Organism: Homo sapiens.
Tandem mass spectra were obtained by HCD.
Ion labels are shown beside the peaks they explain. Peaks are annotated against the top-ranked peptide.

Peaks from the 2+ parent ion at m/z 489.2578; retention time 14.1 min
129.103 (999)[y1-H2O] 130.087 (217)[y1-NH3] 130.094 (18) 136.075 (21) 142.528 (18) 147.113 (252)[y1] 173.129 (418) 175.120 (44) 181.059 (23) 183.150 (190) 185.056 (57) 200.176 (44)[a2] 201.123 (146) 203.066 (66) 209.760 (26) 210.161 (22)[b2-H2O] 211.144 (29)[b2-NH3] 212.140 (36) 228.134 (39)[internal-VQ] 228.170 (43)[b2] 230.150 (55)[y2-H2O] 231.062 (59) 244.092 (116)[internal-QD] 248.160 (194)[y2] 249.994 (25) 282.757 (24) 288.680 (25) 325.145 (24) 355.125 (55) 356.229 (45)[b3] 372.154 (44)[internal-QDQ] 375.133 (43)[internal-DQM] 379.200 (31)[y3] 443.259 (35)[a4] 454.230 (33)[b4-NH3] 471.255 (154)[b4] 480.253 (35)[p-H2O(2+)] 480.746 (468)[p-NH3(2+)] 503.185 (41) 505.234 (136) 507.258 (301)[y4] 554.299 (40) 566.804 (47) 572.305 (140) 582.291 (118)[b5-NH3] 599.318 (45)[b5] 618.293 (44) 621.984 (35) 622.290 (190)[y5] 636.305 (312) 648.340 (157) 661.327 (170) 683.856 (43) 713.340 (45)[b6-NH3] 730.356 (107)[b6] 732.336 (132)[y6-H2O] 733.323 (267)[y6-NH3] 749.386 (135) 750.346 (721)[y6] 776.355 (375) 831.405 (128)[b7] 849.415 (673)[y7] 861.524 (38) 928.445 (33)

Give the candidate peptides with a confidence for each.
KVQDQMTK
How sure: 99%

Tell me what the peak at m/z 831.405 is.
Assignment for m/z 831.405: b7, i.e. the first 7 residues (KVQDQMT), charge 1+.

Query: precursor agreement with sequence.
The computed m/z is 489.2579; the error is therefore -0.1 ppm.

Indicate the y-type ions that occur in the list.
y1, y2, y3, y4, y5, y6 and y7.